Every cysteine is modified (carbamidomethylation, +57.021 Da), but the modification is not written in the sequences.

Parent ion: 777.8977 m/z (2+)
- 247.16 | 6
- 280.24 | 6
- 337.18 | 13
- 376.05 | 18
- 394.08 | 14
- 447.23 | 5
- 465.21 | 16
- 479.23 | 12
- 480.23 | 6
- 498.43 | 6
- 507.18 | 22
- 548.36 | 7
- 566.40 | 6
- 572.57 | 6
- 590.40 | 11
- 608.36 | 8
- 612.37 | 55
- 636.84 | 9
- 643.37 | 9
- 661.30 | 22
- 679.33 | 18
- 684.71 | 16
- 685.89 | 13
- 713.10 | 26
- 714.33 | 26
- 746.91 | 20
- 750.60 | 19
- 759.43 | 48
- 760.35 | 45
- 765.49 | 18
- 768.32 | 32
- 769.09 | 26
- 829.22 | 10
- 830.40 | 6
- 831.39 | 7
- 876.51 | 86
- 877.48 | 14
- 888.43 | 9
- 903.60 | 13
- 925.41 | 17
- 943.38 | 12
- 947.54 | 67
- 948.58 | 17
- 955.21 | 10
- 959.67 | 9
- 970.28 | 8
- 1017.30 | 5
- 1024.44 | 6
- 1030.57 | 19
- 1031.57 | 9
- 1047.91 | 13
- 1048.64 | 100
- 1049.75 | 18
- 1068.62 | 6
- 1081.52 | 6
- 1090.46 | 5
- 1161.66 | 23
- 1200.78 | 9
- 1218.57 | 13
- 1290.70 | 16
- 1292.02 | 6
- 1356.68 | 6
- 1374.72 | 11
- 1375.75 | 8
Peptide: YTEITATYFQGVR[+6.0201] 99%
Mods: a heavy SILAC label on R13
Calculated monoisotopic mass: 1553.7821 Da
Mass error: -0.8 ppm
Intensity explained: 57%
Observed mass: 1553.781 Da
Interpreted peaks: 247.16 -> b2-H2O; 280.24 -> y2; 337.18 -> y3; 394.08 -> b3; 447.23 -> y4-H2O; 465.21 -> y4; 479.23 -> a4; 507.18 -> b4; 572.57 -> y10-H2O++; 590.40 -> b5-H2O; 608.36 -> b5; 612.37 -> y5; 661.30 -> b6-H2O; 679.33 -> b6; 876.51 -> y7; 877.48 -> y7 isotope; 925.41 -> b8-H2O; 943.38 -> b8; 947.54 -> y8; 948.58 -> y8 isotope; 1030.57 -> y9-H2O; 1048.64 -> y9; 1049.75 -> y9 isotope; 1090.46 -> b9; 1161.66 -> y10; 1218.57 -> b10; 1290.70 -> y11; 1356.68 -> b12-H2O; 1374.72 -> b12; 1375.75 -> b12 isotope

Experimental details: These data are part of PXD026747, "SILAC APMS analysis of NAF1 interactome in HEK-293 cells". Taxonomy: Homo sapiens. SILAC (light/medium/heavy) GFP-Trap IP, SDS-PAGE, ten gel slices, in-gel trypsin digestion, nanoLC on LTQ Orbitrap Elite, CID in ion trap. Recorded for this sample: strain: Flp-In T-REx 293; material: cells; time: 3 h induction. Protease used: trypsin. Spectra were acquired on LTQ Orbitrap Elite. Fragments were measured at unit resolution, so match them within 0.5 m/z.